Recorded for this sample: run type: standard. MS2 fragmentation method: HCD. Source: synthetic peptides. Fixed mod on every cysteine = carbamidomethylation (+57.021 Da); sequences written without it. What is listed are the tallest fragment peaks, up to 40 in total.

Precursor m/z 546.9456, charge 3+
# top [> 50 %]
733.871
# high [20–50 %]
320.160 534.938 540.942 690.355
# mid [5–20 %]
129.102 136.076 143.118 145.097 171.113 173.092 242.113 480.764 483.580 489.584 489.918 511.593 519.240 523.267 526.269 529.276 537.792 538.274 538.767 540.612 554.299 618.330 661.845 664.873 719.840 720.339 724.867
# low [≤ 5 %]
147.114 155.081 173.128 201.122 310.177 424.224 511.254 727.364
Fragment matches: 424.224 (y8++); 480.764 (y9++); 554.299 (y10++); 618.330 (y11++); 661.845 (y12++); 690.355 (y13++); 733.871 (y14++); 489.584 (y14+++); 523.267 (y15+++); 173.092 (b2+); 724.867 (y14-H2O++); 155.081 (b2-H2O+); 242.113 (b3-H2O+); 145.097 (a2+); 540.942 (p-H2O+++); 173.128 (internal LS-CO); 201.122 (internal LS); 489.918 (y14+++ M+1)
Top hit: ATSGSQFLSEARTGAR
Reliability: 90%
Mods: none; Elemental formula: C67H111N23O25; Calculated mass: 1637.8121 Da; Error: +1.7 ppm; Share of listed intensity explained: 60%; Cleavages seen: 8 of 15; Observed mass: 1637.815 Da; Residues whose order the peaks leave open: S9-R16